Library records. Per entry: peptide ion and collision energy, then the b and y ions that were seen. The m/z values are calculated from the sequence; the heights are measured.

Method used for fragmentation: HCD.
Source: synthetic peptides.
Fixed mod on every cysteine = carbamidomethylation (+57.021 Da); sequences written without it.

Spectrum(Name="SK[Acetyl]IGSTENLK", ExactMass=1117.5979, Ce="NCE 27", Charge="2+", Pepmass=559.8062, peaks=[
    (861.468,100,"y8"),
    (258.145,99,"b2"),
    (748.384,91,"y7"),
    (371.229,24,"b3"),
    (691.362,8,"y6"),
    (516.290,6,"y9++"),
    (604.330,4,"y5"),
    (374.240,3,"y3"),
    (147.113,2,"y1"),
    (260.197,2,"y2"),
    (428.250,2,"b4"),
    (503.282,2,"y4")
])

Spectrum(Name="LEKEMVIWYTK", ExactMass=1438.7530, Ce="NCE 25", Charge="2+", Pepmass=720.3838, peaks=[
    (599.320,100,"y9++"),
    (1069.539,53,"y8"),
    (940.496,32,"y7"),
    (597.303,26,"y4"),
    (710.387,26,"y5"),
    (1197.634,26,"y9"),
    (411.224,21,"y3"),
    (500.271,21,"b4"),
    (243.134,16,"b2"),
    (248.160,16,"y2"),
    (663.842,16,"y10++"),
    (730.380,16,"b6"),
    (809.456,16,"y6"),
    (147.113,11,"y1"),
    (371.229,11,"b3"),
    (843.464,11,"b7"),
    (631.312,5,"b5"),
    (1029.544,5,"b8")
])

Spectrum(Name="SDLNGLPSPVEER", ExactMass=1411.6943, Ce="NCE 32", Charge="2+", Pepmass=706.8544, peaks=[
    (813.410,100,"y7"),
    (983.516,8,"y9"),
    (487.215,6,"b5"),
    (304.162,5,"y2"),
    (629.325,5,"y5"),
    (1097.559,4,"y10"),
    (175.119,3,"y1"),
    (316.150,3,"b3"),
    (716.357,3,"y6"),
    (926.494,3,"y8"),
    (203.066,2,"b2"),
    (407.209,2,"y7++"),
    (600.299,2,"b6"),
    (433.204,1,"y3")
])

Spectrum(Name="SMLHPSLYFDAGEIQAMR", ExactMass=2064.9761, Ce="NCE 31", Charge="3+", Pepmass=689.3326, peaks=[
    (804.403,100,"y7"),
    (505.255,72,"y4"),
    (618.339,72,"y5"),
    (929.455,57,"b8"),
    (875.440,39,"y8"),
    (990.467,38,"y9"),
    (766.392,35,"b7"),
    (377.197,33,"y3"),
    (469.223,33,"b4"),
    (747.382,27,"y6"),
    (1191.550,23,"b10"),
    (175.119,20,"y1"),
    (306.159,12,"y2"),
    (1076.523,10,"b9"),
    (1448.651,10,"b13"),
    (596.279,9,"b10++"),
    (1137.536,9,"y10"),
    (653.308,6,"b6"),
    (1319.609,6,"b12"),
    (219.080,5,"b2"),
    (465.231,5,"b8++"),
    (1262.587,5,"b11"),
    (309.673,4,"y5++"),
    (566.276,4,"b5"),
    (538.765,3,"b9++"),
    (253.131,2,"y4++"),
    (631.797,2,"b11++")
])

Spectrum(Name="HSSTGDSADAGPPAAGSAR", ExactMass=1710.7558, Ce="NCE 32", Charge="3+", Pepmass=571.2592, peaks=[
    (363.698,100,"y8++"),
    (629.337,93,"y7"),
    (726.389,65,"y8"),
    (783.411,40,"y9"),
    (858.322,40,"b9"),
    (986.381,37,"b11"),
    (315.172,25,"y7++"),
    (585.226,17,"b6"),
    (461.247,15,"y5"),
    (532.284,15,"y6"),
    (672.258,15,"b7"),
    (854.448,11,"y10"),
    (390.210,9,"y4"),
    (743.295,9,"b8"),
    (429.665,8,"b9++"),
    (929.360,8,"b10"),
    (225.098,6,"b2"),
    (392.209,6,"y9++"),
    (372.151,5,"b8++"),
    (413.178,5,"b4"),
    (175.119,4,"y1"),
    (336.633,4,"b7++"),
    (465.183,4,"b10++"),
    (493.694,4,"b11++"),
    (542.221,3,"b12++"),
    (470.199,2,"b5"),
    (590.747,2,"b13++")
])